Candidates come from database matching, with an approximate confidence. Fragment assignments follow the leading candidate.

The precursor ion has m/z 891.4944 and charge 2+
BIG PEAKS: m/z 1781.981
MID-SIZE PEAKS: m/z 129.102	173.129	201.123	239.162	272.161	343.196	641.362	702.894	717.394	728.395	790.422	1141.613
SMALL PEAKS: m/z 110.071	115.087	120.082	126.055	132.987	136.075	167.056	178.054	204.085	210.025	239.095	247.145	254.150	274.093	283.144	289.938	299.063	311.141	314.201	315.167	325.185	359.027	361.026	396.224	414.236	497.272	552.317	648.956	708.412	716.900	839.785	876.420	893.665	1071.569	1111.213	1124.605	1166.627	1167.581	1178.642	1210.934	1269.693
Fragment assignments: y_5 at 641.362 | b_2 at 201.123 | b_3 at 272.161 | b_4 at 343.196 | b_5 at 414.236 | b_12 at 1141.613 | b_13 at 1269.693 | b_14++ at 716.900 | b_15++ at 790.422 | b_3-H2O at 254.150 | b_4-H2O at 325.185 | b_5-H2O at 396.224 | b_6-H2O at 497.272 | b_12-NH3 at 1124.605 | a_2 at 173.129 | precursor at 1781.981 | internal-AAAT at 315.167 | internal-KYFL at 552.317 | imm. F at 120.082 | imm. Y at 136.075
Suggested sequence: SLAAATGKQELAKYFLA (0.99)
Modifications: none
Formula: C82H132N20O24
Mass error: +1.1 ppm
Intensity explained: 62%
Cleavages seen: 8 of 16
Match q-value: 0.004
Protein's organism: Mus musculus
Precursor neutral mass: 1780.974 Da

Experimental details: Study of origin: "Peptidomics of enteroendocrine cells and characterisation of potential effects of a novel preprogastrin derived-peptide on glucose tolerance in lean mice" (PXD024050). Material from Mus musculus was analysed. Digestion: none; peptides measured without protease treatment. Acquisition was done on Q Exactive.